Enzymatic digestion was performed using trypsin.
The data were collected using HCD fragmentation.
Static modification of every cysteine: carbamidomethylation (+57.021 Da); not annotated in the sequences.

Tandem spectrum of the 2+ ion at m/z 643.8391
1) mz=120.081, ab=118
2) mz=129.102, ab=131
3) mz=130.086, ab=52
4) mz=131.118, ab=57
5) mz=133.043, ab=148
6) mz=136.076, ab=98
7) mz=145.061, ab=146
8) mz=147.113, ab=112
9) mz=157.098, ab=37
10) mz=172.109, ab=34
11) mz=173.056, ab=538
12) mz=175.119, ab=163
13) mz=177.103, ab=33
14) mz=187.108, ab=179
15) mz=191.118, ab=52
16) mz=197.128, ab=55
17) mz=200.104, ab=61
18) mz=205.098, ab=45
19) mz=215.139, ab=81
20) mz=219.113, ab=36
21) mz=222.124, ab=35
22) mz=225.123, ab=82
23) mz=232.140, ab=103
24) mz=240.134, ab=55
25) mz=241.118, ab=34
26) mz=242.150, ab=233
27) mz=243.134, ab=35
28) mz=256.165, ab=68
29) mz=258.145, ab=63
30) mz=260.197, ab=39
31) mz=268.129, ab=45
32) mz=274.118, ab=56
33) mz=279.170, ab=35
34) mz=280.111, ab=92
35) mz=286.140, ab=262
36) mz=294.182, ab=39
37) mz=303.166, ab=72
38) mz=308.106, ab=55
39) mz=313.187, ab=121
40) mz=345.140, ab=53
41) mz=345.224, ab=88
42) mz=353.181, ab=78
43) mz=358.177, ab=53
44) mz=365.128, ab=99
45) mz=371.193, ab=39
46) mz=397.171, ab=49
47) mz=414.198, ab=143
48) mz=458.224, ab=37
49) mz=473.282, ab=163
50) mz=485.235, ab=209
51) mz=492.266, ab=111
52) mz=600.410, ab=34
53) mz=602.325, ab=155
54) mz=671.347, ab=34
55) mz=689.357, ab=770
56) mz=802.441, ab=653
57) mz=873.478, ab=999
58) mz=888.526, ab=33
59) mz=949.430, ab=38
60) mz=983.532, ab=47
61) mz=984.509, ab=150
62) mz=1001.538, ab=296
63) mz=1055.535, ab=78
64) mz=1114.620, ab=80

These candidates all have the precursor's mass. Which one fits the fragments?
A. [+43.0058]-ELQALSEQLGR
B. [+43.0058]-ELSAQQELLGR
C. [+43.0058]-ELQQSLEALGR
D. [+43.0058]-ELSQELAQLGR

A

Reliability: very strong
Fragment assignments: a1 = 145.061 | internal-QA-CO = 172.109 | b1 = 173.056 | y1 = 175.119 | internal-QA = 200.104 | y2 = 232.140 | internal-LQ = 242.150 | a2 = 258.145 | b2-H2O = 268.129 | b2 = 286.140 | internal-LQA = 313.187 | internal-SEQ = 345.140 | y3 = 345.224 | internal-EQL-H2O = 353.181 | internal-EQL = 371.193 | b3-NH3 = 397.171 | b3 = 414.198 | internal-LSEQ = 458.224 | y4 = 473.282 | b4 = 485.235 | y9-H2O^2+ = 492.266 | y5 = 602.325 | y6-H2O = 671.347 | y6 = 689.357 | y7 = 802.441 | y8 = 873.478 | y9-H2O = 983.532 | y9-NH3 = 984.509 | y9 = 1001.538 | b9 = 1055.535 | y10 = 1114.620